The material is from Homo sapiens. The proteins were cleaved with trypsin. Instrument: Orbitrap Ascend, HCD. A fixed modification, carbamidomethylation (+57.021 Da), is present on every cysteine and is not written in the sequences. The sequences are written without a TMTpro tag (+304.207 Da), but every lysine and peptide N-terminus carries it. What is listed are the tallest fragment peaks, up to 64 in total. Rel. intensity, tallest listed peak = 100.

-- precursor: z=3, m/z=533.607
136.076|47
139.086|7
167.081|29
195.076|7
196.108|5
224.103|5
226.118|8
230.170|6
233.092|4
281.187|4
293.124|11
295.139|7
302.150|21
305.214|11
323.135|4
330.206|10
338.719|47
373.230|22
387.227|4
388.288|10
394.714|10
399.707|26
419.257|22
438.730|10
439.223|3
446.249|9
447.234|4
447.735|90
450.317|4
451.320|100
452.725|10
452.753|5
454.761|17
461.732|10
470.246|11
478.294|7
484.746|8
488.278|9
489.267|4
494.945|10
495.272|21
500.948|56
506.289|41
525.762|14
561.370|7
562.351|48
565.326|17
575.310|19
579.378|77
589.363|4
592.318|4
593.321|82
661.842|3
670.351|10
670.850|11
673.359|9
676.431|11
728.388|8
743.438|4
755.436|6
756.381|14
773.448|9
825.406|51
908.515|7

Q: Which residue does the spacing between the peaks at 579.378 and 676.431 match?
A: Measured gap 97.053 versus residue mass 97.053: a match to proline (P).

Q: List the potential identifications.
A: NSSYS(+79.97)PQK [99%]

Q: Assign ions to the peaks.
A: 451.32 [y1 +K]; 579.38 [y2 +Q]; 676.43 [y3 +P]; 338.72 [y3++]; 419.26 [b1 +N]; 506.29 [b2 +S]; 593.32 [b3 +S]; 756.38 [b4 +Y]; 561.37 [y2-H2O]; 562.35 [y2-NH3]; 330.21 [y3-NH3++]; 373.23 [y4-H3PO4++]; 908.52 [y5-H3PO4]; 454.76 [y5-H3PO4++]; 488.28 [b2-H2O]; 489.27 [b2-NH3]; 575.31 [b3-H2O]; 825.41 [b5-H3PO4]; 478.29 [a2]; 565.33 [a3]; 728.39 [a4]; 500.95 [parent-H3PO4+++]; 226.12 [internal PQ]; 136.08 [Imm-Y]; 305.21 [intact tag]